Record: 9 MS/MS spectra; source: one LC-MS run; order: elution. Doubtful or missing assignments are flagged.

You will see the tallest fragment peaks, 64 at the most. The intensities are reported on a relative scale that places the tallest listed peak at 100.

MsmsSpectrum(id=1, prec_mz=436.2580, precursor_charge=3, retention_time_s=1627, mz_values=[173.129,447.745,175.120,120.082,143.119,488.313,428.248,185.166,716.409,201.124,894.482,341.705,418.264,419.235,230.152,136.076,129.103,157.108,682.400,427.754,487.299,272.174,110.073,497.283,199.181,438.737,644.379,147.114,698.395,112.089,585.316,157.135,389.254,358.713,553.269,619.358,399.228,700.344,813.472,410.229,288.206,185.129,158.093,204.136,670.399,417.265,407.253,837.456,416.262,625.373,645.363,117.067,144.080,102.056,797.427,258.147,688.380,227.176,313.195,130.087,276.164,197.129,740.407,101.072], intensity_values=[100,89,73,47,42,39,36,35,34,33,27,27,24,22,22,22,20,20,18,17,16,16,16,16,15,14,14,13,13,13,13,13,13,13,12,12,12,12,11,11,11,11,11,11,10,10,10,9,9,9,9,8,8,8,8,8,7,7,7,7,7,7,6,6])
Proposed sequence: SLLVPDH(cam)VITR
Assignment confidence: favoured, 70%
Other candidates: something else (outside chance, 30%)
Peak labels: 110.07 = immonium H, 112.09 = immonium R-NH3, 157.11 = y1-H2O, 158.09 = y1-NH3, 173.13 = a2, 175.12 = y1, 197.13 = internal-VP, 199.18 = internal-LL-CO, 201.12 = b2, 227.18 = internal-LL, 276.16 = y2, 341.71 = y5++, 389.25 = y3, 410.23 = b7++, 438.74 = y7-H2O++, 447.75 = y7++, 488.31 = y4, 497.28 = y8++, 682.40 = y5, 797.43 = y6, 894.48 = y7

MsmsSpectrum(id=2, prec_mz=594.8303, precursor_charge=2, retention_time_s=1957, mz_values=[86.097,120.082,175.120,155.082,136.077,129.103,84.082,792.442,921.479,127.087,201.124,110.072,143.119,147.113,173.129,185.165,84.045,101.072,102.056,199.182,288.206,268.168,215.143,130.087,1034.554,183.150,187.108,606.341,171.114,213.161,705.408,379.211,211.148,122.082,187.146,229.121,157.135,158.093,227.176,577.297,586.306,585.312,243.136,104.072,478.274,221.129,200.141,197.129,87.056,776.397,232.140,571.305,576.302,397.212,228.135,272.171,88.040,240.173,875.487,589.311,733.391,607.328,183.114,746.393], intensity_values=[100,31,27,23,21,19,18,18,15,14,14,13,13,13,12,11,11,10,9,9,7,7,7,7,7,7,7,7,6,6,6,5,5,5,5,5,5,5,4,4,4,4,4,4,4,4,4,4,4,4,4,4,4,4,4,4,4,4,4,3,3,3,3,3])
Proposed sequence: GPLQ(deam)SVQVFGR
Assignment confidence: secure, 99%
Other candidates: none
Mods: deamidation on Q4; Cleavages seen: 9 of 10; Order not shown by the fragments: G1-P2
Peak labels: 84.05 = immonium Q-NH3, 86.10 = immonium L/I, 101.07 = immonium Q, 120.08 = immonium F, 127.09 = a2, 155.08 = b2, 158.09 = y1-NH3, 175.12 = y1, 187.11 = internal-SV, 200.14 = internal-VQ-CO, 228.14 = internal-VQ, 232.14 = y2, 240.17 = a3, 243.14 = internal-LQ(deam), 268.17 = b3, 379.21 = y3, 397.21 = b4, 478.27 = y4, 586.31 = prec-NH3++, 589.31 = y5-NH3, 606.34 = y5, 705.41 = y6, 792.44 = y7, 921.48 = y8, 1034.55 = y9

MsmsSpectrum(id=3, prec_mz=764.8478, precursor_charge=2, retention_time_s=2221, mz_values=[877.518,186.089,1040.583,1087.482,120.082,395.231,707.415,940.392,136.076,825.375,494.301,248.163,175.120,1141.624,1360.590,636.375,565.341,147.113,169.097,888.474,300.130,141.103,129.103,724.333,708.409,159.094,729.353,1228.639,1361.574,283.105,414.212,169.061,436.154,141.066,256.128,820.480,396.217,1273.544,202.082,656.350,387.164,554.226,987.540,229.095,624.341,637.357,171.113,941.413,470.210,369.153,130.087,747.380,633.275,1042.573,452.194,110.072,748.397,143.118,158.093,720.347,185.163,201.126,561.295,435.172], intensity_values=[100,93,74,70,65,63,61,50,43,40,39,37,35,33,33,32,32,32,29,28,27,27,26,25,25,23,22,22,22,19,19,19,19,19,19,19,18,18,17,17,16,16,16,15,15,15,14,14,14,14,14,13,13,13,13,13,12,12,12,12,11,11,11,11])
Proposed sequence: APSWFDTGLSEM(diox)R
Assignment confidence: probable, 85%
Other candidates: something else (outside chance, 15%)
Mods: dioxidation on M12; Cleavages seen: 8 of 12; Order not shown by the fragments: A1-P2, G8-L9, S10-M12
Peak labels: 120.08 = immonium F, 141.10 = a2, 158.09 = y1-NH3, 159.09 = immonium W, 169.10 = b2, 175.12 = y1, 256.13 = b3, 554.23 = y4, 724.33 = y6, 825.38 = y7, 940.39 = y8, 1087.48 = y9, 1273.54 = y10, 1360.59 = y11

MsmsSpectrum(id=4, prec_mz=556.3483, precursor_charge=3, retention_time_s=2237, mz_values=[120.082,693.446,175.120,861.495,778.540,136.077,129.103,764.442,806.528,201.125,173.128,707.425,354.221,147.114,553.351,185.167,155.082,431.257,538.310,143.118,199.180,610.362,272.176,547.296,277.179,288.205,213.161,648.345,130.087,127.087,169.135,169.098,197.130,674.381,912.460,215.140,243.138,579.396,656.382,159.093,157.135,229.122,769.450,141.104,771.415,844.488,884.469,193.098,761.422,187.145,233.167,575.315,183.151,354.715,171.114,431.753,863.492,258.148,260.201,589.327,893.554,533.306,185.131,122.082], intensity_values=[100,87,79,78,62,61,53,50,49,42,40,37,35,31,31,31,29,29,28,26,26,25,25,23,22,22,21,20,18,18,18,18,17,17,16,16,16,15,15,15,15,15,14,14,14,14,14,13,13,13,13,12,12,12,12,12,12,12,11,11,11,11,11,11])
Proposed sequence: VR(me)PVLNLPGPGPALPR
Assignment confidence: favoured, 80%
Other candidates: something else (outside chance, 20%)
Peak labels: 127.09 = b2-NH3++, 175.12 = y1, 272.18 = y2, 277.18 = y5++, 354.22 = y7++, 431.26 = y9++, 553.35 = y5, 579.40 = b5, 610.36 = y6, 693.45 = b6, 707.43 = y7, 764.44 = y8, 778.54 = a7, 806.53 = b7, 844.49 = y9-NH3, 861.50 = y9

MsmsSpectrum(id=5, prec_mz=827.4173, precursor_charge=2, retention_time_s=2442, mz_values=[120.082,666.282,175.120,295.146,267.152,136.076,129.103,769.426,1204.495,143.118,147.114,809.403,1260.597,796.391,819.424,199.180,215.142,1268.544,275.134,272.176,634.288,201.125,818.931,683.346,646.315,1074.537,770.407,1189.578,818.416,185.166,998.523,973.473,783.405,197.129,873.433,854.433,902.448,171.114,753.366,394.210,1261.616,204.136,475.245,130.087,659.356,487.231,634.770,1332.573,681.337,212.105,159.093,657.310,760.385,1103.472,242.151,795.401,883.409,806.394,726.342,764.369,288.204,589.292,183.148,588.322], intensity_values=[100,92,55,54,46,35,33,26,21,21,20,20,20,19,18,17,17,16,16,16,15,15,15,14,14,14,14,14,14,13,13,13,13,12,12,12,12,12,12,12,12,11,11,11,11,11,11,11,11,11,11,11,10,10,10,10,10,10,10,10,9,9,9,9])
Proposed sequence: FFVADTANEALE(cam)AAK
Assignment confidence: favoured, 70%
Other candidates: something else (outside chance, 30%)
Peak labels: 120.08 = immonium F, 129.10 = y1-H2O, 130.09 = y1-NH3, 147.11 = y1, 201.13 = y2-NH3, 267.15 = a2, 295.15 = b2, 394.21 = b3, 475.25 = y4, 588.32 = y5, 659.36 = y6, 681.34 = b6, 770.41 = y7-H2O, 818.42 = prec-H2O++, 902.45 = y8, 973.47 = y9, 1074.54 = y10, 1189.58 = y11, 1260.60 = y12

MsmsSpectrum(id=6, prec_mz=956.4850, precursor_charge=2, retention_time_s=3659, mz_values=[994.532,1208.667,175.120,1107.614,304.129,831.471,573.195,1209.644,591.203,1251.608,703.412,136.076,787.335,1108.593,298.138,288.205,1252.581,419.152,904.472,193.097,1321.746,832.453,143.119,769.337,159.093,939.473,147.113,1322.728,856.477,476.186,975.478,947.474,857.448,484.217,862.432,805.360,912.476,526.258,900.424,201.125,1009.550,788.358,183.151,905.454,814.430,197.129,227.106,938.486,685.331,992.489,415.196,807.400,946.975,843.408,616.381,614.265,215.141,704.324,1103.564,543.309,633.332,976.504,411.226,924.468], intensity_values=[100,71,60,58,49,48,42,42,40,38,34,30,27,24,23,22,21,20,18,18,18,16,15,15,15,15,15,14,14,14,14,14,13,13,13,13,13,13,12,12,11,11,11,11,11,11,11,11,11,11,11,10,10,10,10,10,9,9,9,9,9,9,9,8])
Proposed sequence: (fo)-FQDGDLTLYQSNTILR
Assignment confidence: probable, 85%
Other candidates: something else (outside chance, 15%)
Mods: formylation on the N-terminus; Cleavages seen: 12 of 15; Order not shown by the fragments: F1-Q2, N12-I14
Peak labels: 136.08 = immonium Y, 175.12 = y1, 197.13 = internal-LT-H2O, 215.14 = internal-LT, 288.21 = y2, 304.13 = b2, 419.15 = b3, 476.19 = b4, 573.20 = b5-H2O, 591.20 = b5, 616.38 = y5, 703.41 = y6, 787.34 = b7-H2O, 814.43 = y7-NH3, 831.47 = y7, 900.42 = b8-H2O, 947.47 = prec-H2O++, 994.53 = y8, 1107.61 = y9, 1208.67 = y10, 1321.75 = y11

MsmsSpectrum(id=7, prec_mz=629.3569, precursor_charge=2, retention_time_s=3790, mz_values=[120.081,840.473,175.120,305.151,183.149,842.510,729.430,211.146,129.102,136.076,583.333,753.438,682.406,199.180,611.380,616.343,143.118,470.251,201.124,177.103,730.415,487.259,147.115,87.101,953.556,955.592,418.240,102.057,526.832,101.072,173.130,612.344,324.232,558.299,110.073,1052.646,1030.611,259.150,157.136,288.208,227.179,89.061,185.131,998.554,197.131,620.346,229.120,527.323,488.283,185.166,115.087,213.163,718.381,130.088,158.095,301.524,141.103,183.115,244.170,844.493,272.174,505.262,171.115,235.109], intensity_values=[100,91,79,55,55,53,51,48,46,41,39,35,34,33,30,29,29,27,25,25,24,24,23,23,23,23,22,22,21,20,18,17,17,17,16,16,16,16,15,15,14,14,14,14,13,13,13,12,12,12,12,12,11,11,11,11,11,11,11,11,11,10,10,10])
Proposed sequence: (fo)-YLLSAVLTGHR
Assignment confidence: probable, 85%
Other candidates: something else (outside chance, 15%)
Mods: formylation on the N-terminus; Cleavages seen: 7 of 10; Order not shown by the fragments: Y1-L2, T8-H10
Peak labels: 110.07 = immonium H, 136.08 = immonium Y, 158.10 = y1-NH3, 175.12 = y1, 305.15 = b2, 418.24 = b3, 470.25 = y4, 487.26 = b4-H2O, 505.26 = b4, 558.30 = b5-H2O, 583.33 = y5, 620.35 = prec-H2O++, 682.41 = y6, 753.44 = y7, 840.47 = y8, 953.56 = y9

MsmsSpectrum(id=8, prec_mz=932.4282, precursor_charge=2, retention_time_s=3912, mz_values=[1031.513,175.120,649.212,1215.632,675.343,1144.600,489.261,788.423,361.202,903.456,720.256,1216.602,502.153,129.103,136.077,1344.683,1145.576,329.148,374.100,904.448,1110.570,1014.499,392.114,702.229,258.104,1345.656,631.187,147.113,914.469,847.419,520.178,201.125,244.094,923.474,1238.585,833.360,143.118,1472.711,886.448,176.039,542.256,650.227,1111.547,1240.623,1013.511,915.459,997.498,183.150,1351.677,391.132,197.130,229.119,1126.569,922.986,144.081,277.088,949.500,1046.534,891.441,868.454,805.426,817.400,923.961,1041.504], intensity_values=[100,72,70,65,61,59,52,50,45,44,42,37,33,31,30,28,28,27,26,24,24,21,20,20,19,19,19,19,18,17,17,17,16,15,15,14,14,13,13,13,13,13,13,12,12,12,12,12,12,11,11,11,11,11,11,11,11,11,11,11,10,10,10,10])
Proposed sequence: (fo)-M(ox)TDQEAIQDLWQWR
Assignment confidence: probable, 90%
Other candidates: none
Mods: formylation on the N-terminus and oxidation on M1; Cleavages seen: 13 of 13; Order not shown by the fragments: none
Peak labels: 175.12 = y1, 176.04 = b1, 201.13 = internal-DL-CO, 229.12 = internal-DL, 244.09 = internal-DQ, 277.09 = b2, 329.15 = internal-QEA, 361.20 = y2, 374.10 = b3-H2O, 392.11 = b3, 489.26 = y3, 520.18 = b4, 649.21 = b5, 675.34 = y4, 720.26 = b6, 788.42 = y5, 903.46 = y6, 1013.51 = y7-H2O, 1031.51 = y7, 1144.60 = y8, 1215.63 = y9, 1344.68 = y10

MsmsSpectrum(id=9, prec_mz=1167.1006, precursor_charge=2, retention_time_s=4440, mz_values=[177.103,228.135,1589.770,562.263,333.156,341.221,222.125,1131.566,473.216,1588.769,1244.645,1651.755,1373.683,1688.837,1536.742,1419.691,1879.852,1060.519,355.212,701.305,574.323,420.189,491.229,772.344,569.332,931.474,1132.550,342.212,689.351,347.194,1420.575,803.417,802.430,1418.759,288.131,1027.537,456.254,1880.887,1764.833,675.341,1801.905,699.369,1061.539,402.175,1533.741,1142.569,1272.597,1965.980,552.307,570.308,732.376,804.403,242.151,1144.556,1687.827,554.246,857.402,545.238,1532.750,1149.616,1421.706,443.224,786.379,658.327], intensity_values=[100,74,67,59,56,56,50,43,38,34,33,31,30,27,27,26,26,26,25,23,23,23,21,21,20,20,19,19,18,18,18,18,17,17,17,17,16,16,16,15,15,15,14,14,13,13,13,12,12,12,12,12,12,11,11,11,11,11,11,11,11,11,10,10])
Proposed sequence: LNLLDLDYELAEQ(deam)LDNIAEK
Assignment confidence: probable, 95%
Other candidates: none
Mods: deamidation on Q13; Cleavages seen: 15 of 19; Order not shown by the fragments: L1-N2, N16-I17, A18-K20
Peak labels: 228.14 = b2, 341.22 = b3, 347.19 = y3, 552.31 = b5-NH3, 569.33 = b5, 574.32 = y5, 689.35 = y6, 802.43 = y7, 931.47 = y8, 1060.52 = y9, 1131.57 = y10, 1244.65 = y11, 1373.68 = y12, 1536.74 = y13, 1651.76 = y14, 1764.83 = y15, 1879.85 = y16

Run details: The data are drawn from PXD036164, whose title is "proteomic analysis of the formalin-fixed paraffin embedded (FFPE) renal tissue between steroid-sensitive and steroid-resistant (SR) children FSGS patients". Sample source (organism): Homo sapiens. Pediatric focal segmental glomerulosclerosis patients were compared by steroid response to find proteins and pathways linked to steroid resistance. Formalin-fixed paraffin-embedded renal biopsies from steroid-sensitive and steroid-resistant patients were profiled by label-free LC-MS/MS proteomics. Experimental condition: material: kidney biopsy, formalin-fixed paraffin-embedded; clinical group: focal segmental glomerulosclerosis (children). Protease used: trypsin. Fragmentation: HCD; instrument: Q Exactive HF.